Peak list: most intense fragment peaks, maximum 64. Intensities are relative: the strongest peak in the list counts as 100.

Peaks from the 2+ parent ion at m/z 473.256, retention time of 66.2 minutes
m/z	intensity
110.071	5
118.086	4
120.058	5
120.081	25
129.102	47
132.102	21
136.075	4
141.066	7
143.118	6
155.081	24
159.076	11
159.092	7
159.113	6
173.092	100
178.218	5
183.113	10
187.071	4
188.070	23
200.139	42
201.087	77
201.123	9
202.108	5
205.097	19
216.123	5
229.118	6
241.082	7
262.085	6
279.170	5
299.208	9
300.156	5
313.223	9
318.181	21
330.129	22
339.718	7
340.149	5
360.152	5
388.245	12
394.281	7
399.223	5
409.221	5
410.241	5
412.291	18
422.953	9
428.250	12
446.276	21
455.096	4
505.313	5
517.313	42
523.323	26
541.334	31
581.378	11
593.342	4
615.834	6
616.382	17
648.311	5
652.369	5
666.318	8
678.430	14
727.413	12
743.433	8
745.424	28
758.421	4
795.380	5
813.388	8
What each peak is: 205.097 is y1 | 318.181 is y2 | 446.276 is y3 | 517.313 is y4 | 616.382 is y5 | 745.424 is y6 | 201.087 is b2 | 330.129 is b3 | 727.413 is y6-H2O | 173.092 is a2 | 200.139 is int(AK) | 201.123 is int(EV-CO) | 229.118 is int(EV) | 299.208 is int(VAK) | 300.156 is int(EVA) | 313.223 is int(AKL) | 412.291 is int(VAKL) | 428.250 is int(EVAK) | 159.092 is W immonium
Putative peptide: AEEVAKLW 99%
Matched intensity: 52%
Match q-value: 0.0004
From protein: ETS domain-containing protein Elk-3 (ELK3, P41970)
Location: 38-45
Organism: Homo sapiens
Measured neutral mass: 944.497 Da
Order not fixed by the main ion series: A1-E2

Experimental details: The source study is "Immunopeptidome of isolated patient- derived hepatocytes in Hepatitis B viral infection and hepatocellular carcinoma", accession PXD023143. This sample is of Homo sapiens origin. Prep note: protease digestion skipped. Mass spectrometer: Orbitrap Fusion Lumos. Fragmentation method: HCD.